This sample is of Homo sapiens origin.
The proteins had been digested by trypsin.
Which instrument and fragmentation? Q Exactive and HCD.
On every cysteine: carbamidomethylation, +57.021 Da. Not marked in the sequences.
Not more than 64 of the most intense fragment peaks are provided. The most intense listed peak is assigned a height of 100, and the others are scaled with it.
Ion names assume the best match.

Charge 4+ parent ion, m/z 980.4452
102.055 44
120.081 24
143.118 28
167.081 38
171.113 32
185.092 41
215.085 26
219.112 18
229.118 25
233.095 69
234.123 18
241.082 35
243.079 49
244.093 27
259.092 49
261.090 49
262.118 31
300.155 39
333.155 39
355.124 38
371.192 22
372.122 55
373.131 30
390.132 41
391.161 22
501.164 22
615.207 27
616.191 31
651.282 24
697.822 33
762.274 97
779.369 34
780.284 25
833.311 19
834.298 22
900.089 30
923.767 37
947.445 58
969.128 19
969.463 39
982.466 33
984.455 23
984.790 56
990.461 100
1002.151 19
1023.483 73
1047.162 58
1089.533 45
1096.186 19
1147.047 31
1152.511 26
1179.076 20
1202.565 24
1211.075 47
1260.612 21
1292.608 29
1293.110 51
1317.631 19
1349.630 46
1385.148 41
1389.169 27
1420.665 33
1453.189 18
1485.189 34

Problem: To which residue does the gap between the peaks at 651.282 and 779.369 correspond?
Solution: Taking the difference yields 128.087, in agreement with lysine (K), residue mass 128.095.

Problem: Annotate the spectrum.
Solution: y5 = 651.282, y6 = 779.369, y9 = 1152.511, y11++ = 697.822, y16++ = 982.466, y18++ = 1089.533, y19++ = 1147.047, y20++ = 1211.075, y21++ = 1292.608, y22++ = 1349.630, y22+++ = 900.089, y23++ = 1385.148, y23+++ = 923.767, y24++ = 1420.665, y24+++ = 947.445, y25++ = 1485.189, y25+++ = 990.461, y26+++ = 1023.483, y27+++ = 1047.162, y28+++ = 1096.186, b2 = 261.090, b3 = 390.132, b6 = 780.284, y20-CH4SO++ = 1179.076, y20-NH3++ = 1202.565, y21-CH4SO++ = 1260.612, y22-CH4SO++ = 1317.631, y25-CH4SO++ = 1453.189, b2-H2O = 243.079, b3-H2O = 372.122, b4-H2O = 501.164, b5-H2O = 615.207, b5-NH3 = 616.191, b6-H2O = 762.274, b7-H2O = 833.311, b7-NH3 = 834.298, a1 = 102.055, a2 = 233.095, AV-CO internal = 143.118, AV internal = 171.113, FA internal = 219.112, VE internal = 229.118, NF-CO internal = 234.123, EE-H2O internal = 241.082, EN internal = 244.093, EE internal = 259.092, NF internal = 262.118, AVE internal = 300.155, NFA internal = 333.155, EEN-H2O internal = 355.124, EIQ internal = 371.192, EEN internal = 373.131, ENF internal = 391.161, imm(F) = 120.081, y21++ iso1 = 1293.110

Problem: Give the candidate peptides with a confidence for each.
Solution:
1) EMEENFAVEAANYQDTIGRLQDEIQNMKEEM[Oxidation]AR (confidence 98%)

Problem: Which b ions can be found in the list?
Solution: b2, b3 and b6.